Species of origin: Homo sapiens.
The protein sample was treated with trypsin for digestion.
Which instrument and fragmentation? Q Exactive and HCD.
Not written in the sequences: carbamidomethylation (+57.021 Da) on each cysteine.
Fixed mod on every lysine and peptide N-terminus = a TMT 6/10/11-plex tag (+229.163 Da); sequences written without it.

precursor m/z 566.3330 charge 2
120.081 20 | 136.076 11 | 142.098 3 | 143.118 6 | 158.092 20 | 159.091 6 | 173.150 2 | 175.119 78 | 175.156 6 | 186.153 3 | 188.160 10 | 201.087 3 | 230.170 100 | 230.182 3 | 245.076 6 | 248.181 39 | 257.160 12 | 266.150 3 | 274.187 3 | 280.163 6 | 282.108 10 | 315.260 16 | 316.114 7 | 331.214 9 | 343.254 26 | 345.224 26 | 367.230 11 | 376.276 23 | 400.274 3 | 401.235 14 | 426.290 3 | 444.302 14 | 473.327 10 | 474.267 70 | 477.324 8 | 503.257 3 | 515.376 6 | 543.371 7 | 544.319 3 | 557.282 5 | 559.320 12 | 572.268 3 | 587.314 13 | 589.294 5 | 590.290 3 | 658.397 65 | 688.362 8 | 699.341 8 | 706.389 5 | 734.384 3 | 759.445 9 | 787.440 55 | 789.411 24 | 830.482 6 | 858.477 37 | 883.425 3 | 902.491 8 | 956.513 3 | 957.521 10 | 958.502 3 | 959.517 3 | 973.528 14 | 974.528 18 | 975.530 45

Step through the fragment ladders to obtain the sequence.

At charge 2+, a precursor m/z of 566.3330 gives a neutral mass of 1130.651 Da.

For the y series, read from the C-terminus and start from water plus a proton (19.018):
y1 175.119: +156.101 = R
y2 274.187: +99.068 = V
y3 345.224: +71.037 = A
y4 474.267: +129.043 = E
y5 589.294: +115.027 = D
y6 688.362: +99.068 = V
y7 789.411: +101.049 = T
From the final y ion to the full peptide (MH+): 342.25 = L/I with the terminal +229.16

b series | from N-terminus | start H+ (1.007):
b1 343.254: +342.247 = L/I with the terminal +229.16
b2 444.302: +101.048 = T
b3 543.371: +99.069 = V
b4 658.397: +115.026 = D
b5 787.440: +129.043 = E
b6 858.477: +71.037 = A
Interval from the last b ion to the full peptide (MH+ less H2O): 255.17 = possibly R + V

With a calculated mass of 1130.650 Da, LTVDEAVR is the matched peptide. Note that the steps do not separate L from I.

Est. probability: 99%
Peak assignments: 158.09 -> y1-NH3, 175.12 -> y1, 201.09 -> internal EA, 230.17 -> cleaved tag, 245.08 -> internal DE, 257.16 -> y2-NH3, 274.19 -> y2, 315.26 -> a1, 316.11 -> internal DEA, 343.25 -> b1, 345.22 -> y3, 426.29 -> b2-H2O, 444.30 -> b2, 474.27 -> y4, 515.38 -> a3, 543.37 -> b3, 572.27 -> y5-NH3, 589.29 -> y5, 658.40 -> b4, 688.36 -> y6, 759.45 -> a5, 787.44 -> b5, 789.41 -> y7, 830.48 -> a6, 858.48 -> b6